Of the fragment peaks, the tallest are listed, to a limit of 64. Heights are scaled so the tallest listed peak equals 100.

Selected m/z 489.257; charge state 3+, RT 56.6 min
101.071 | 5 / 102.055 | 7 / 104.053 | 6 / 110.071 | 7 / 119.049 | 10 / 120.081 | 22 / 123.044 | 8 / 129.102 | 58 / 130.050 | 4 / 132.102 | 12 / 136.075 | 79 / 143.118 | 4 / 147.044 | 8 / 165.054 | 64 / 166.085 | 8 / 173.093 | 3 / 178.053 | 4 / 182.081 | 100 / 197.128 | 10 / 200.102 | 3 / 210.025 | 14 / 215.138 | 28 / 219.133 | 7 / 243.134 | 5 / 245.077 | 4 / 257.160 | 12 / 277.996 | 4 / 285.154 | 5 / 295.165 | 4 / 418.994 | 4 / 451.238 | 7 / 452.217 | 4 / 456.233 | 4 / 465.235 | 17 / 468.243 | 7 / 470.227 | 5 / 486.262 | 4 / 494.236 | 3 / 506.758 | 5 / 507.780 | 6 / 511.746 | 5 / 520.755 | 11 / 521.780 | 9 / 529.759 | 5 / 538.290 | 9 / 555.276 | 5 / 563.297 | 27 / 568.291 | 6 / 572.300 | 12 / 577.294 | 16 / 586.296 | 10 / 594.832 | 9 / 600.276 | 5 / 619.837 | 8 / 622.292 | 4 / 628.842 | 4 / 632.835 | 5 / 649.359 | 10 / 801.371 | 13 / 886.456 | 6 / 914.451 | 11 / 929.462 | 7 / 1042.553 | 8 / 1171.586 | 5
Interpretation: EIKN[Deamidated]EADRTLIY
Confidence: secure
Mods: deamidation on N4; Chemical formula: C64H104N16O23; Precursor neutral mass: 1464.749 Da; Order not shown by the fragments: E1-I2, K3-N4, E5-D7, R8-T9
Interpreted peaks:
101.071 | 5 ? / 102.055 | 7 a1 / 104.053 | 6 ? / 110.071 | 7 ? / 119.049 | 10 ? / 120.081 | 22 ? / 123.044 | 8 ? / 129.102 | 58 ? / 130.050 | 4 ? / 132.102 | 12 ? / 136.075 | 79 Y immonium / 143.118 | 4 ? / 147.044 | 8 ? / 165.054 | 64 ? / 166.085 | 8 ? / 173.093 | 3 ? / 178.053 | 4 ? / 182.081 | 100 y1 / 197.128 | 10 ? / 200.102 | 3 ? / 210.025 | 14 ? / 215.138 | 28 a2 / 219.133 | 7 ? / 243.134 | 5 b2 / 245.077 | 4 ? / 257.160 | 12 ? / 277.996 | 4 ? / 285.154 | 5 ? / 295.165 | 4 y2 / 418.994 | 4 ? / 451.238 | 7 ? / 452.217 | 4 ? / 456.233 | 4 ? / 465.235 | 17 ? / 468.243 | 7 b4-H2O / 470.227 | 5 b8-H2O^2 / 486.262 | 4 b4 / 494.236 | 3 ? / 506.758 | 5 ? / 507.780 | 6 ? / 511.746 | 5 ? / 520.755 | 11 b9-H2O^2 / 521.780 | 9 ? / 529.759 | 5 b9^2 / 538.290 | 9 ? / 555.276 | 5 ? / 563.297 | 27 ? / 568.291 | 6 ? / 572.300 | 12 ? / 577.294 | 16 b10-H2O^2 / 586.296 | 10 b10^2 / 594.832 | 9 ? / 600.276 | 5 ? / 619.837 | 8 ? / 622.292 | 4 ? / 628.842 | 4 ? / 632.835 | 5 ? / 649.359 | 10 ? / 801.371 | 13 b7 / 886.456 | 6 ? / 914.451 | 11 ? / 929.462 | 7 ? / 1042.553 | 8 ? / 1171.586 | 5 b10

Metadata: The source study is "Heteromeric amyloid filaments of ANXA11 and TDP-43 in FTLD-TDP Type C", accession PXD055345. Organism: Homo sapiens. Experimental condition: material: prefrontal cortex, sarkosyl-insoluble filament extract; clinical group: FTLD-TDP type C; extract: sarkosyl-insoluble, chymotrypsin digest; fraction: 1. Enzyme used for proteolysis: chymotrypsin. Acquisition: HCD on Q Exactive Plus.